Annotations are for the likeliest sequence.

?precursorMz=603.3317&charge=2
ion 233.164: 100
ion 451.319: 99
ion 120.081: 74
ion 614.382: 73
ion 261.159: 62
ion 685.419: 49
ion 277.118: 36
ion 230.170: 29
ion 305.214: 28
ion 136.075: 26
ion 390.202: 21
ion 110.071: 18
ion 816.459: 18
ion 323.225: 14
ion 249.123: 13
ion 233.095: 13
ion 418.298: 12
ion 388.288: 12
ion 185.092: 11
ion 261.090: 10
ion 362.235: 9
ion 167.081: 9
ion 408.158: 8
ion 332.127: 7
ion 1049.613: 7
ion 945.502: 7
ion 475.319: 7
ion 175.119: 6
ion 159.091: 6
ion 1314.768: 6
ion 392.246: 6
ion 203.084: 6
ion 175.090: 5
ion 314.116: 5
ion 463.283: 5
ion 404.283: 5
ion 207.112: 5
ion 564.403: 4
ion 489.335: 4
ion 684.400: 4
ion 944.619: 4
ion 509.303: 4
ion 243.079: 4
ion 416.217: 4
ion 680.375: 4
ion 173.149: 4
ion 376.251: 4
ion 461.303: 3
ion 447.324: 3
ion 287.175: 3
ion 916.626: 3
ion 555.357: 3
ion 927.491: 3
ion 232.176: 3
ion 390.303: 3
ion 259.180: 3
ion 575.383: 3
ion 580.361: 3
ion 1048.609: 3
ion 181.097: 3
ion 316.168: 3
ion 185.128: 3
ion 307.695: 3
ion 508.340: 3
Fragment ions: y1 +K[+304.2071] 451.319, y2 +Y 614.382, y3 +A 685.419, y4 +M 816.459, y5 +E 945.502, b2 +LF 261.159, b3 +E 390.202, y5-H2O 927.491, a2 233.164, internal MA-CO 175.090, internal MA 203.084, internal EM-CO 233.095, internal EM-H2O 243.079, internal FE-CO 249.123, internal EM 261.090, internal FE 277.118, internal EMA-H2O 314.116, internal EMA 332.127, internal FEM 408.158, immonium F 120.081, immonium Y 136.075, tag ion 305.214
Assignment: LFEMAYK[+304.2071]
Certainty: 0.98
Modifications: a TMTpro tag on K7; Elemental formula: C51[13C]7H89N9[15N]2O14S; Calculated mass: 1204.6487 Da; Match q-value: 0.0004; Protein: Stress-70 protein, mitochondrial (Hspa9, P38647); Position in protein: 647-653

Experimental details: The sample originates from Mus musculus. Experimental condition: material: chondrocytes; extract: total protein (unenriched); fraction: 09. The enzyme used for digestion was trypsin. Mass spectrometer used: Orbitrap Fusion Lumos.